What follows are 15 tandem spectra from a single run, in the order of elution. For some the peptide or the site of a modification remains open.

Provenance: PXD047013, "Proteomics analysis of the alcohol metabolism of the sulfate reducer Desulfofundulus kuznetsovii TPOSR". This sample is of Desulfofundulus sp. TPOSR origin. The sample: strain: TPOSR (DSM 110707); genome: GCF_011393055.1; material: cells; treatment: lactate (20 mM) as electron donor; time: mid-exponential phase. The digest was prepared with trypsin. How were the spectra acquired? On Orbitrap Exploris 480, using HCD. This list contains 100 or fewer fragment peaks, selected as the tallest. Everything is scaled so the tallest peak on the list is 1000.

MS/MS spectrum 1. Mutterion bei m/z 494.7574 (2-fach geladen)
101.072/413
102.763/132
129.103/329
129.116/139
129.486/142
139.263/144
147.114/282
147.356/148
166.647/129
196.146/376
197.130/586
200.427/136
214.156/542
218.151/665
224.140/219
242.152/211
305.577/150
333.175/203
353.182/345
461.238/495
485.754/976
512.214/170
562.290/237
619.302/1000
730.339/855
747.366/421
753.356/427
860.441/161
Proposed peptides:
1. QLQGTGADAK: almost certain, 99%
Elemental formula: C40H69N13O16
Neutral mass: 987.500 Da
Peak identities: [(101.072, "a1+"), (129.103, "y1-H2O+"), (147.114, "y1+"), (214.156, "a2+"), (218.151, "y2+"), (224.140, "b2-H2O+"), (242.152, "b2+"), (333.175, "y3+"), (353.182, "b3-NH3+"), (461.238, "y5+"), (485.754, "prec-H2O++"), (562.290, "y6+"), (619.302, "y7+"), (730.339, "y8-NH3+"), (747.366, "y8+"), (753.356, "b8-H2O+"), (860.441, "y9+")]

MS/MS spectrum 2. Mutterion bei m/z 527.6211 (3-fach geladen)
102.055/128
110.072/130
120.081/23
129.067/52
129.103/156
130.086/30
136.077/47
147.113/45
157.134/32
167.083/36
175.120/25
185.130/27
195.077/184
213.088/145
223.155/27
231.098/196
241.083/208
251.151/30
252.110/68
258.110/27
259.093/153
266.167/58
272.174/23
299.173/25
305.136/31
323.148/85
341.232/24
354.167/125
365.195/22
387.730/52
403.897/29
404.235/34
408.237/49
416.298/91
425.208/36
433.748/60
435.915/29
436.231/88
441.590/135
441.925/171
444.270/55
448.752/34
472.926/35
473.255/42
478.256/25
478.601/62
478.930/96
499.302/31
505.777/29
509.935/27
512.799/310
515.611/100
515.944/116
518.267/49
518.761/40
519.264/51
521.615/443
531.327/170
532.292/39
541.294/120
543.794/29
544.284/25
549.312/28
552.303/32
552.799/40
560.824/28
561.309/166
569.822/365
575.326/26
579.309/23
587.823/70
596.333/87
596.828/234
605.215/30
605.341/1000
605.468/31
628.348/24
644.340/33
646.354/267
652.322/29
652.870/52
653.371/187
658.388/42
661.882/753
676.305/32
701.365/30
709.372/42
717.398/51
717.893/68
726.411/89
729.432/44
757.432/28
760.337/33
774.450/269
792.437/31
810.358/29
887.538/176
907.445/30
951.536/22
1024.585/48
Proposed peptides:
1. EELANHLKDDR(+14.02)VK: more likely than not, 75%
2. EELANHLKDD(+14.02)RVK: less likely, 10%
The doubt is over which residue is modified.
Neutral mass: 1579.841 Da
Peak identities (top candidate): [(102.055, "a1+"), (110.072, "Imm-H"), (129.103, "y1-H2O+"), (130.086, "y1-NH3+"), (147.113, "y1+"), (157.134, "internal-LA-CO"), (185.130, "internal-LA"), (223.155, "internal-HL-CO"), (231.098, "a2+"), (241.083, "b2-H2O+"), (251.151, "internal-HL"), (252.110, "internal-NH"), (259.093, "b2+"), (266.167, "y4++"), (299.173, "internal-LAN"), (323.148, "internal-ANH"), (354.167, "b3-H2O+"), (365.195, "internal-NHL"), (387.730, "y6++"), (403.897, "y10+++"), (404.235, "y10+++ M+1"), (416.298, "y3+"), (425.208, "b4-H2O+"), (436.231, "internal-LANH"), (441.590, "y11+++"), (441.925, "y11+++ M+1"), (444.270, "y7++"), (512.799, "y8++"), (521.615, "prec-H2O+++"), (531.327, "y4+"), (561.309, "y9-NH3++"), (569.822, "y9++"), (596.333, "y10-H2O++"), (596.828, "y10-NH3++"), (605.341, "y10++"), (628.348, "y5-H2O+"), (646.354, "y5+"), (653.371, "y11-NH3++"), (661.882, "y11++"), (676.305, "b6-H2O+"), (717.398, "y12-H2O++"), (717.893, "y12-NH3++"), (726.411, "y12++"), (774.450, "y6+"), (887.538, "y7+"), (1024.585, "y8+")]

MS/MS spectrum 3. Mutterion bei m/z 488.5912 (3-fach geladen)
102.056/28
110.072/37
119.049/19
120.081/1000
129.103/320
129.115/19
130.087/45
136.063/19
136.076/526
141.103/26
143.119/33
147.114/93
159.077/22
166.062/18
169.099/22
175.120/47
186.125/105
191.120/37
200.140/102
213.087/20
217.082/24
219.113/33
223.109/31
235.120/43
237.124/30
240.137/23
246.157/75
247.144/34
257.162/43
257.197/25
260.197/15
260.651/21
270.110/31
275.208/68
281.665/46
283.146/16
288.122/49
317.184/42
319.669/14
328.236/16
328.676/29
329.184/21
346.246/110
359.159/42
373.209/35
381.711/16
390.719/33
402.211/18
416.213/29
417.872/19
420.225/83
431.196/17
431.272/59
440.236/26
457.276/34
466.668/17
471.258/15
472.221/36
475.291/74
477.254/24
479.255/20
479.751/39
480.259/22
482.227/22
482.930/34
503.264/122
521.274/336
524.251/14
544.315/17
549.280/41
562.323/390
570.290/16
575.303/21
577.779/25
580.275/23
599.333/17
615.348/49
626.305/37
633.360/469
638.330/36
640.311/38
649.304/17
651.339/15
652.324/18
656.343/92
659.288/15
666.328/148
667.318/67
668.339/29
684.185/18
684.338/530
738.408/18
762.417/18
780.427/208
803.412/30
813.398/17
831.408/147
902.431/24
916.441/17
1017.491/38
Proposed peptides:
1. NK(+14.02)YTYFASEAKK: highly likely, 90%
Elemental formula: C68H102N16O20
Neutral mass: 1462.752 Da
Peak identities: [(102.056, "Imm-E"), (120.081, "Imm-F"), (129.103, "y1-H2O+"), (130.087, "y1-NH3+"), (136.076, "Imm-Y"), (147.114, "y1+"), (159.077, "internal-AS"), (191.120, "internal-FA-CO"), (200.140, "internal-AK"), (217.082, "internal-SE"), (219.113, "internal-FA"), (240.137, "b2-NH3+"), (257.162, "b2+"), (257.197, "y2-H2O+"), (270.110, "internal-ASE-H2O"), (275.208, "y2+"), (281.665, "y5++"), (288.122, "internal-ASE"), (317.184, "y6++"), (328.236, "y3-H2O+"), (329.184, "internal-EAK"), (346.246, "y3+"), (359.159, "internal-ASEA"), (381.711, "y7-H2O++"), (390.719, "y7++"), (402.211, "b3-H2O+"), (416.213, "internal-SEAK"), (420.225, "b3+"), (457.276, "y4-H2O+"), (475.291, "y4+"), (503.264, "b4-H2O+"), (521.274, "b4+"), (544.315, "y5-H2O+"), (562.323, "y5+"), (615.348, "y6-H2O+"), (633.360, "y6+"), (656.343, "a5+"), (666.328, "b5-H2O+"), (667.318, "b5-NH3+"), (684.338, "b5+"), (762.417, "y7-H2O+"), (780.427, "y7+"), (803.412, "a6+"), (813.398, "b6-H2O+"), (831.408, "b6+")]

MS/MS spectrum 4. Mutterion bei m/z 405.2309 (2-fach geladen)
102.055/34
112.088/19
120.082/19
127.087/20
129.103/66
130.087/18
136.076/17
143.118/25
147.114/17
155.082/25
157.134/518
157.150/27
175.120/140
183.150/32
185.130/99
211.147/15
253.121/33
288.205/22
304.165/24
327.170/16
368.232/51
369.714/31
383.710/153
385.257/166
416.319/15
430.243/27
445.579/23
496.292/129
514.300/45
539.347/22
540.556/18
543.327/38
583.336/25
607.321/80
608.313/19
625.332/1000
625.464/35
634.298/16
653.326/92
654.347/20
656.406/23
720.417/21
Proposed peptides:
1. ALE(-18.01)EPLR: more likely than not, 75%
2. ALEE(-18.01)PLR: less likely, 15%
The doubt is over which residue is modified.
Neutral mass: 808.447 Da
Peak identities (top candidate): [(102.055, "Imm-E"), (112.088, "Imm-R-NH3"), (157.134, "a2+"), (175.120, "y1+"), (183.150, "internal-PL-CO"), (185.130, "b2+"), (211.147, "internal-PL"), (288.205, "y2+"), (304.165, "y5-H2O++"), (368.232, "y3-NH3+"), (369.714, "y6++"), (385.257, "y3+"), (496.292, "y4-H2O+"), (514.300, "y4+"), (607.321, "y5-H2O+"), (625.332, "y5+")]

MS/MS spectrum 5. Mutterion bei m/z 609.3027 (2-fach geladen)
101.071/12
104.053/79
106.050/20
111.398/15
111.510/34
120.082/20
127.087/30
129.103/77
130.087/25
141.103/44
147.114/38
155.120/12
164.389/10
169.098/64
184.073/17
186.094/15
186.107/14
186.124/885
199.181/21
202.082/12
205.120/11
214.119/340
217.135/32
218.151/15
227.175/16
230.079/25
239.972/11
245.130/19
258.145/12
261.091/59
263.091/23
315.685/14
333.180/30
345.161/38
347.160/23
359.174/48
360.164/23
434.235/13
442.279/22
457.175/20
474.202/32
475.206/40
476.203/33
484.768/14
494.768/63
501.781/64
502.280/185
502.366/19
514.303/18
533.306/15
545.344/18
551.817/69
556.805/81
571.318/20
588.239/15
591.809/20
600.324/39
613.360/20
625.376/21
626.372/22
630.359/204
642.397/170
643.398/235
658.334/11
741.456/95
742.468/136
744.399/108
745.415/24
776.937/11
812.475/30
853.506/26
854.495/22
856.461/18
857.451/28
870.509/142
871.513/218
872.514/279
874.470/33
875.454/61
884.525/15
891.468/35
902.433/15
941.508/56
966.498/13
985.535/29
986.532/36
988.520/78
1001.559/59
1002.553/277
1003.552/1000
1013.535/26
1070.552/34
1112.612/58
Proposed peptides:
1. NDPFNPVATSR: highly likely, 85%
2. other: less likely, 15%
Elemental formula: C52H80N16O18
Neutral mass: 1216.591 Da
Peak identities: [(120.082, "Imm-F"), (202.082, "a2+"), (230.079, "b2+"), (315.685, "y6++"), (434.235, "y4+"), (457.175, "b4-NH3+"), (474.202, "b4+"), (494.768, "y9++"), (533.306, "y5+"), (588.239, "b5+"), (630.359, "y6+"), (744.399, "y7+"), (891.468, "y8+"), (988.520, "y9+")]

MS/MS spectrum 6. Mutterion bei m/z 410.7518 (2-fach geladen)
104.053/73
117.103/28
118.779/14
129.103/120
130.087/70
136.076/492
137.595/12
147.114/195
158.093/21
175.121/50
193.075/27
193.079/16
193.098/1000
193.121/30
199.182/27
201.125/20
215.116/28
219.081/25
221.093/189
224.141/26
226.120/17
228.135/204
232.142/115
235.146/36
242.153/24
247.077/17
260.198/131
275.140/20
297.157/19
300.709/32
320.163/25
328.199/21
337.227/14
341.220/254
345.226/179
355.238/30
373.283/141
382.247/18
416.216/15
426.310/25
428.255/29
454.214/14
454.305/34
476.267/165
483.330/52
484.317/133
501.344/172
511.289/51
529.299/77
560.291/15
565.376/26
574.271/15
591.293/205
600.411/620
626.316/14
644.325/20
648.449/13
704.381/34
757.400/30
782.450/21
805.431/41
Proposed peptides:
1. GYVQLIK: almost certain, 98%
Elemental formula: C39H65N9O10
Neutral mass: 819.489 Da
Peak identities: [(129.103, "y1-H2O+"), (130.087, "y1-NH3+"), (136.076, "Imm-Y"), (147.114, "y1+"), (193.098, "a2+"), (221.093, "b2+"), (228.135, "internal-VQ"), (242.153, "internal-QL"), (260.198, "y2+"), (300.709, "y5++"), (320.163, "b3+"), (341.220, "internal-VQL"), (355.238, "internal-QLI"), (373.283, "y3+"), (454.305, "internal-VQLI"), (483.330, "y4-H2O+"), (484.317, "y4-NH3+"), (501.344, "y4+"), (600.411, "y5+")]

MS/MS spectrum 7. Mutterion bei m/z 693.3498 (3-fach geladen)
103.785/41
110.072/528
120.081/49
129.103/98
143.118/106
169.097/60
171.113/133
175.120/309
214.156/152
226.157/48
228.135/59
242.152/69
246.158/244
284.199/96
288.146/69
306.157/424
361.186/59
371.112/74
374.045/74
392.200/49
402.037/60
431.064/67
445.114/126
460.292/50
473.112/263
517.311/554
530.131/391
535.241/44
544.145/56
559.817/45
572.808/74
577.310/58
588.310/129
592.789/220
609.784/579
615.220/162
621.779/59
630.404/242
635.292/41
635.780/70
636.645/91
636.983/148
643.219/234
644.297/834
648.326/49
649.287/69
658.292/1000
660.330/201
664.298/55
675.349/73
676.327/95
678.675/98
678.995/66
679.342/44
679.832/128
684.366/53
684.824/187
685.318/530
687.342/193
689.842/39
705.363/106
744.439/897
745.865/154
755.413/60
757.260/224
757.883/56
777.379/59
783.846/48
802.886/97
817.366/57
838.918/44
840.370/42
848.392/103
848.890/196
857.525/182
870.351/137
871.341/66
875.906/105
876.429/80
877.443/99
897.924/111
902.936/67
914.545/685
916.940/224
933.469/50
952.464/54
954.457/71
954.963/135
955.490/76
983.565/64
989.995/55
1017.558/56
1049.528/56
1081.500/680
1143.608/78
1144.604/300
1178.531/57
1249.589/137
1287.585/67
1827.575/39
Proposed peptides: no reliable match
Neutral mass: 2077.028 Da

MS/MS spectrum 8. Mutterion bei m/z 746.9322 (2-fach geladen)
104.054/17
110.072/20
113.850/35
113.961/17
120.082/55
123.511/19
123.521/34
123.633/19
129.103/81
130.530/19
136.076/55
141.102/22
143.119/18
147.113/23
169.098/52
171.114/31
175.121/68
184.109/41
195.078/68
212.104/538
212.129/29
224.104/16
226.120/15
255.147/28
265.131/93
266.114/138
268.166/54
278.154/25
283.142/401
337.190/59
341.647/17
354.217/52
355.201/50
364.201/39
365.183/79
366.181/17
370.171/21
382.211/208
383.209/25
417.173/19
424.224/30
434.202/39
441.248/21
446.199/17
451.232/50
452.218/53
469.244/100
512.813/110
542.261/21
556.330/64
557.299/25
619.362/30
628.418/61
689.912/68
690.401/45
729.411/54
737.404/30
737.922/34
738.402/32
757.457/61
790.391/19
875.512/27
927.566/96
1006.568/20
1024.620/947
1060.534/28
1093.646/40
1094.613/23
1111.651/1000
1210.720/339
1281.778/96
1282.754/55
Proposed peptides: unknown
Neutral mass: 1491.850 Da

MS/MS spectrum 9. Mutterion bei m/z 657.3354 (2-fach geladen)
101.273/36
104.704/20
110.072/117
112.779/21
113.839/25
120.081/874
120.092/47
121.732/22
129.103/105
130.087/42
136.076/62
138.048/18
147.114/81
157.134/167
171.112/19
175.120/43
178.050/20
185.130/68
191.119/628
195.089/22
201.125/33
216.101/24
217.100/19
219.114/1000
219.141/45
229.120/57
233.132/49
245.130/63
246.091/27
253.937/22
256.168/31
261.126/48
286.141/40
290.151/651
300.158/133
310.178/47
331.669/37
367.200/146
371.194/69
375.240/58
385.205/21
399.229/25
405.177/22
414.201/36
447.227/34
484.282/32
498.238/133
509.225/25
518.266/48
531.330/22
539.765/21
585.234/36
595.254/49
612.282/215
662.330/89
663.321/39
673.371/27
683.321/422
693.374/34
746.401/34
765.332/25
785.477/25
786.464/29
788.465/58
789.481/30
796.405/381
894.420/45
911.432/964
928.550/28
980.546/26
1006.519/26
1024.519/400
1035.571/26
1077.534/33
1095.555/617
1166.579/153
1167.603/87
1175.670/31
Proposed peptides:
1. FAALDLANMGYK: almost certain, 99%
Elemental formula: C60H92N14O17S
Neutral mass: 1312.656 Da
Peak identities: [(120.081, "Imm-F"), (129.103, "y1-H2O+"), (130.087, "y1-NH3+"), (136.076, "Imm-Y"), (147.114, "y1+"), (157.134, "internal-AL-CO"), (185.130, "internal-AL"), (191.119, "a2+"), (201.125, "internal-LD-CO"), (219.114, "b2+"), (229.120, "internal-LD"), (246.091, "internal-NM"), (256.168, "internal-AAL"), (290.151, "b3+"), (300.158, "internal-ALD"), (310.178, "y2+"), (367.200, "y3+"), (371.194, "internal-AALD"), (414.201, "internal-DLAN"), (498.238, "y4+"), (518.266, "b5+"), (539.765, "y10-NH3++"), (595.254, "y5-NH3+"), (612.282, "y5+"), (683.321, "y6+"), (796.405, "y7+"), (911.432, "y8+"), (1024.519, "y9+"), (1095.555, "y10+")]

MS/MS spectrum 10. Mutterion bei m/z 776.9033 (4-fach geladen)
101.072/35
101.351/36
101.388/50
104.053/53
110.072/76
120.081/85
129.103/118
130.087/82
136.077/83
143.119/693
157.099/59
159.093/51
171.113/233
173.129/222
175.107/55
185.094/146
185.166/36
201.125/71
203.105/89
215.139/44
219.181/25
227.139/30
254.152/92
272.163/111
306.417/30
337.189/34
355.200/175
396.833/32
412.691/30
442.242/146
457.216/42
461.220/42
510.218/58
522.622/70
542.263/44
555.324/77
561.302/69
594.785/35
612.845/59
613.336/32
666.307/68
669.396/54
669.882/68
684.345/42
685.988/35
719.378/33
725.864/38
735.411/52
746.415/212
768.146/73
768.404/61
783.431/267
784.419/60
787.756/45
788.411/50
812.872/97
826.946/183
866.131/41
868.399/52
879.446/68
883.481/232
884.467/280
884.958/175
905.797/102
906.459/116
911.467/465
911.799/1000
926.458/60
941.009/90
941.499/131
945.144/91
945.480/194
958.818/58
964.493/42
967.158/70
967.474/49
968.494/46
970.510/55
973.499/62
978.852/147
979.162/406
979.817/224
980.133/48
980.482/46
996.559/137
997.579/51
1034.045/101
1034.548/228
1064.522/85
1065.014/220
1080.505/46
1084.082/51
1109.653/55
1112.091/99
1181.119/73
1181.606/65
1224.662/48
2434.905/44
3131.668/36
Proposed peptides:
1. GITTPSGM(+15.99)HGVWLDSPIIDIIHGKGTVER via the M+2 peak: about even, 40%
2. GITTPSGMHGVW(+15.99)LDSPIIDIIHGKGTVER via the M+2 peak: less likely, 25%
3. GITTPSGMH(+15.99)GVWLDSPIIDIIHGKGTVER via the M+2 peak: less likely, 10%
4. other: less likely, 25%
The doubt is over which residue is modified.
Neutral mass: 3103.584 Da (M+2 peak)
Peak identities (top candidate): [(104.053, "Imm-M"), (110.072, "Imm-H"), (143.119, "a2+"), (159.093, "Imm-W"), (171.113, "b2+"), (254.152, "b3-H2O+"), (272.163, "b3+"), (355.200, "b4-H2O+"), (442.242, "y8++"), (555.324, "y10++"), (561.302, "y5+"), (612.845, "y11++"), (746.415, "y7+"), (883.481, "y8+"), (996.559, "y9+"), (1109.653, "y10+"), (1224.662, "y11+")]

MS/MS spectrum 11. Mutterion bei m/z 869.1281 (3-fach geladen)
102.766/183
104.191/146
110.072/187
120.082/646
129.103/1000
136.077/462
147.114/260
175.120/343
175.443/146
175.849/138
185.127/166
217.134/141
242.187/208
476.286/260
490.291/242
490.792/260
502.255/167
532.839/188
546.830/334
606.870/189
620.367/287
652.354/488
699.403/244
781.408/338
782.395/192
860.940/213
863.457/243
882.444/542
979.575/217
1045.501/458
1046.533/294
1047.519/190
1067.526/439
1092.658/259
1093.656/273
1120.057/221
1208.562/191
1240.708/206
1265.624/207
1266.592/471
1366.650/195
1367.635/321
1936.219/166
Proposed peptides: none found
Neutral mass: 2604.362 Da

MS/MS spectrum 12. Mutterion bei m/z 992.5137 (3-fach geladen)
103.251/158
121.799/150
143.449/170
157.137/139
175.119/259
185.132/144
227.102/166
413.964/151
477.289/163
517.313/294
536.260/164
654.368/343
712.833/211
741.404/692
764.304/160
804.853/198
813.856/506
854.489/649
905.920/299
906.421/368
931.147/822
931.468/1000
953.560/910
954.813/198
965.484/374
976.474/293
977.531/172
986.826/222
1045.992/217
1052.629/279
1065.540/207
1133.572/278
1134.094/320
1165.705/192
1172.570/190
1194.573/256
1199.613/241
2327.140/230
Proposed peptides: no reliable match
Neutral mass: 2974.519 Da

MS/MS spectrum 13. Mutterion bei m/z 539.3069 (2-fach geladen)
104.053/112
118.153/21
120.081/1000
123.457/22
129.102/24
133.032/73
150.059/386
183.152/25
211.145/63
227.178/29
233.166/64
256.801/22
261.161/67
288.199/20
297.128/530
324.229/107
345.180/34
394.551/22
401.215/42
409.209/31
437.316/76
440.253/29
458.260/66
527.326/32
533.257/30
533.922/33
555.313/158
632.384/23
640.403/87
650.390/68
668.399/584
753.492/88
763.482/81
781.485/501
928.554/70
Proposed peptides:
1. KSEPIIIFM: almost certain, 99%
Elemental formula: C51H84N10O13S
Neutral mass: 1076.599 Da
Peak identities: [(104.053, "Imm-M"), (120.081, "Imm-F"), (150.059, "y1+"), (183.152, "internal-PI-CO"), (211.145, "internal-PI"), (227.178, "internal-II"), (233.166, "internal-IF-CO"), (261.161, "internal-IF"), (297.128, "y2+"), (324.229, "internal-PII"), (345.180, "b3+"), (437.316, "internal-PIII"), (555.313, "b5+"), (640.403, "a6+"), (650.390, "b6-H2O+"), (668.399, "b6+"), (753.492, "a7+"), (763.482, "b7-H2O+"), (781.485, "b7+"), (928.554, "b8+")]

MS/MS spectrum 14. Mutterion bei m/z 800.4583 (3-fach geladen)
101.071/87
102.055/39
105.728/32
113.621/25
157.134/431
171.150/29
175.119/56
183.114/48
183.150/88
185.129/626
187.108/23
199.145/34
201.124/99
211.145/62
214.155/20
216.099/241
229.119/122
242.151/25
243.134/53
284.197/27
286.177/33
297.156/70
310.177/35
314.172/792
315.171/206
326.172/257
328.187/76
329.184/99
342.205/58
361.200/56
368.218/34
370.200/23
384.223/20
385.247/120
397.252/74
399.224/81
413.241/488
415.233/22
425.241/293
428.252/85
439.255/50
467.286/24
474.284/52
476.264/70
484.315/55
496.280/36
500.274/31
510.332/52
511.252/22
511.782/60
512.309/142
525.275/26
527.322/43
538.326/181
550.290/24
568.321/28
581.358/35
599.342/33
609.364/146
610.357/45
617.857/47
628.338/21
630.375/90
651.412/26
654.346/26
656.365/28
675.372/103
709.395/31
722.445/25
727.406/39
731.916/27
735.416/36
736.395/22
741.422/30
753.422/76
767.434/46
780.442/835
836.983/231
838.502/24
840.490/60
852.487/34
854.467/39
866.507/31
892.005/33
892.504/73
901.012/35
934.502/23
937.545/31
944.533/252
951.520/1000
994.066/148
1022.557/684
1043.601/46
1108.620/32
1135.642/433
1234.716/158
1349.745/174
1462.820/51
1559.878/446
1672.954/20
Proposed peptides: none found
Neutral mass: 2398.353 Da

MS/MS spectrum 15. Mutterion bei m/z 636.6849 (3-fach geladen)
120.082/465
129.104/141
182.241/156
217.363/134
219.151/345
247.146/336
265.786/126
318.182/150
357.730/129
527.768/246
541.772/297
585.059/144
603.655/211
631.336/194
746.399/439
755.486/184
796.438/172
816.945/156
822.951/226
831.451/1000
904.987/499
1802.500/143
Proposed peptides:
1. VFAVSVLAQEAPLSLIGR and a calcium ion in place of two protons (+37.947 Da), position not fixed by the fragments: about even, 40%
2. other: about even, 60%
Neutral mass: 1907.033 Da
Peak identities: [(120.082, "Imm-F"), (219.151, "a2+"), (247.146, "b2+"), (318.182, "b3+"), (746.399, "y14++"), (755.486, "y7+"), (831.451, "y16++"), (904.987, "y17++")]